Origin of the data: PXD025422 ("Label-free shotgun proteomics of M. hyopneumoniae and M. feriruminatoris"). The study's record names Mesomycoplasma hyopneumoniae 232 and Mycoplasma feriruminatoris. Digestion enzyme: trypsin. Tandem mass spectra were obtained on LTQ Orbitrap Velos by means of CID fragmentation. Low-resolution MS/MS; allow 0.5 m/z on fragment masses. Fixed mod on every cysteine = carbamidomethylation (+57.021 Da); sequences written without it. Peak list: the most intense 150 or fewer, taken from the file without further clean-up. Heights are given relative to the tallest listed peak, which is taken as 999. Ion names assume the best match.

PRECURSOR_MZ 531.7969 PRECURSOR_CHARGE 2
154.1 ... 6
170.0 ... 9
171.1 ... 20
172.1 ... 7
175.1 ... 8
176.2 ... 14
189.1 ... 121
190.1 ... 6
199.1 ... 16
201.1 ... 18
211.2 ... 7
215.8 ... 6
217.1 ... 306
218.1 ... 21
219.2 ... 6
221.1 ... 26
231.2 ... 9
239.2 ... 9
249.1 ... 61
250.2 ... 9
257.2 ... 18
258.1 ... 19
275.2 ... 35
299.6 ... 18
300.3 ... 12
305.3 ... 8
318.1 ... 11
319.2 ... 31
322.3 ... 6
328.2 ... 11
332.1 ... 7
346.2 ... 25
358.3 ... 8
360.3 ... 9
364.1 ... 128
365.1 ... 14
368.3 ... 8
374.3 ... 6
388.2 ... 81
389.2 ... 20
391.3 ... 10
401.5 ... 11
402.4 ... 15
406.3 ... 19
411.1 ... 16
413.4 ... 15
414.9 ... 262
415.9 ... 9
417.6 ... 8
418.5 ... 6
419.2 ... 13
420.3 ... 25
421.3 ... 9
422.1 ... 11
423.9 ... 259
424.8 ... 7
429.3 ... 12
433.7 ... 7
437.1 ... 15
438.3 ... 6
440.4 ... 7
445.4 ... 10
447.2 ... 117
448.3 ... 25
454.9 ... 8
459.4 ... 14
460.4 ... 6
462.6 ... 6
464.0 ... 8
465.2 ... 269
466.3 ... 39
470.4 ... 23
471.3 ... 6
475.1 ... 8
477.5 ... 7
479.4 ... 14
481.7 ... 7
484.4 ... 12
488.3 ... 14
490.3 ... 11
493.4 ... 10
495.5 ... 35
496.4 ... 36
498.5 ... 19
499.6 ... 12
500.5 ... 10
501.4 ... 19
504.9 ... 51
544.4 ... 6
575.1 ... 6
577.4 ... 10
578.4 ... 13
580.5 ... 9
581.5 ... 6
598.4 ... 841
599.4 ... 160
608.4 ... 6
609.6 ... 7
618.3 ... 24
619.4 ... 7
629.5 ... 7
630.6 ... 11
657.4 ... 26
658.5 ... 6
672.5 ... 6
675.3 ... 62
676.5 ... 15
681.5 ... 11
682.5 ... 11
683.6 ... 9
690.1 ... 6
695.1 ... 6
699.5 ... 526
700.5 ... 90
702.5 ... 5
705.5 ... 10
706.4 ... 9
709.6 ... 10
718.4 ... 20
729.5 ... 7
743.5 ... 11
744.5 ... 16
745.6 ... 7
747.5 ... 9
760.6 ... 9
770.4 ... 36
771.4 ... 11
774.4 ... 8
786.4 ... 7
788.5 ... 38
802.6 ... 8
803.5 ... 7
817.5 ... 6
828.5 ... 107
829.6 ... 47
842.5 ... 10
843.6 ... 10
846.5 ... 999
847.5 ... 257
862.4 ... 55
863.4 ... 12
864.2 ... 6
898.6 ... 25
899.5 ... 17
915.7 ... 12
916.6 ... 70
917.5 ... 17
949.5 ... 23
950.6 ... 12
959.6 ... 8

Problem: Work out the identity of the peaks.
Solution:
a2: 189.1
b2: 217.1
y2: 275.2
b3-H2O: 346.2
b3: 364.1
b3+i: 365.1
y3: 388.2
y3+i: 389.2
y7-H2O^2: 414.9
y7^2: 423.9
b4-H2O: 447.2
b4-H2O+i: 448.3
b4: 465.2
b4+i: 466.3
y5: 598.4
y5+i: 599.4
b6-H2O: 657.4
b6-H2O+i: 658.5
b6: 675.3
b6+i: 676.5
y6: 699.5
y6+i: 700.5
b7-H2O: 770.4
b7-H2O+i: 771.4
b7: 788.5
y7-H2O: 828.5
y7: 846.5
y7+i: 847.5
b8-H2O: 898.6
b8-H2O+i: 899.5
b8: 916.6
b8+i: 917.5

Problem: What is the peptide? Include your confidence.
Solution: SEFTPIIQK, probability 0.99